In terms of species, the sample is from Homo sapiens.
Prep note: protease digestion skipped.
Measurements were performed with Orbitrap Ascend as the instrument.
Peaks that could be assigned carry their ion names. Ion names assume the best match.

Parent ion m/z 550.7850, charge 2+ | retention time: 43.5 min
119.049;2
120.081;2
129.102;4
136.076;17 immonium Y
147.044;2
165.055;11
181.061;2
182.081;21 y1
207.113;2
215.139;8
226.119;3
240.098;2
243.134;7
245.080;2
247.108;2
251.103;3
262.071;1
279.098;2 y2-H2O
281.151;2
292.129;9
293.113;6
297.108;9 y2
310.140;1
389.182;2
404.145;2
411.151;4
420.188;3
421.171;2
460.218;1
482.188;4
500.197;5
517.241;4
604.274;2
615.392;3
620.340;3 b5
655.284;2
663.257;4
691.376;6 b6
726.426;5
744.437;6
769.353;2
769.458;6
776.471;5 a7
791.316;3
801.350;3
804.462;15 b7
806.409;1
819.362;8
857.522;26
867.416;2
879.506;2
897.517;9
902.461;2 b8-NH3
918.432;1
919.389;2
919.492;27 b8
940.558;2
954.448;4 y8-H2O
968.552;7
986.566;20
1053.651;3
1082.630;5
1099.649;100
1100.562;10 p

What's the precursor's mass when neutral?
1099.555 Da = 2 × (m/z − 1.00728).

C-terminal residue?
That is tyrosine (Y).

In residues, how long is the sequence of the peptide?
The peptide is 9 residues long.

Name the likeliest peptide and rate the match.
KKYAEALDY (98%)

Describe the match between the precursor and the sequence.
Calculated m/z: 550.7848; error: +0.4 ppm.